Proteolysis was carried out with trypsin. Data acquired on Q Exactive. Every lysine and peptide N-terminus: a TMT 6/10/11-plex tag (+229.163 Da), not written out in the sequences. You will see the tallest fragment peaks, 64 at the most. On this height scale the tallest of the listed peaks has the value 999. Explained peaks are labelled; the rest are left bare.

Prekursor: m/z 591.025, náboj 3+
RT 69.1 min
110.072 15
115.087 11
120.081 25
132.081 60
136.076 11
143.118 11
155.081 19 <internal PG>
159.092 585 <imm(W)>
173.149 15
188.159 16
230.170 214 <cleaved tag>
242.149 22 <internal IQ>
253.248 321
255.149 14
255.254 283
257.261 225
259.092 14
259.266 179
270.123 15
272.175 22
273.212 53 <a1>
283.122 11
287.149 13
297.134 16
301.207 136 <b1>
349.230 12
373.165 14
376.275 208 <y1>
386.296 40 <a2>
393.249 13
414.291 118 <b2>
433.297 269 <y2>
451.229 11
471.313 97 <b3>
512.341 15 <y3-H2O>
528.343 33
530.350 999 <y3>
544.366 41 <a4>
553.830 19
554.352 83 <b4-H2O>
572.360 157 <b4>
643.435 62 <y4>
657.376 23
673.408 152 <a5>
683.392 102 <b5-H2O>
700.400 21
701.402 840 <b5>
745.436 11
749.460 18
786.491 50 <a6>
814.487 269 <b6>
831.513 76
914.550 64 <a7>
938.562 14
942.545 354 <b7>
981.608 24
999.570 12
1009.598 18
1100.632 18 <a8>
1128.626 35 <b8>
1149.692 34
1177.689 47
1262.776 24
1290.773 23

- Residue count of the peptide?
  Residue count: 12.

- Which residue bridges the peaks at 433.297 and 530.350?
  They sit 97.053 apart, and that matches proline (P) (residue mass 97.053).

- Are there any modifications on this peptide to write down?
  No, none to report.

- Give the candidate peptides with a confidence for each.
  {"AIGTEIQWLPGK": "secure, 99%"}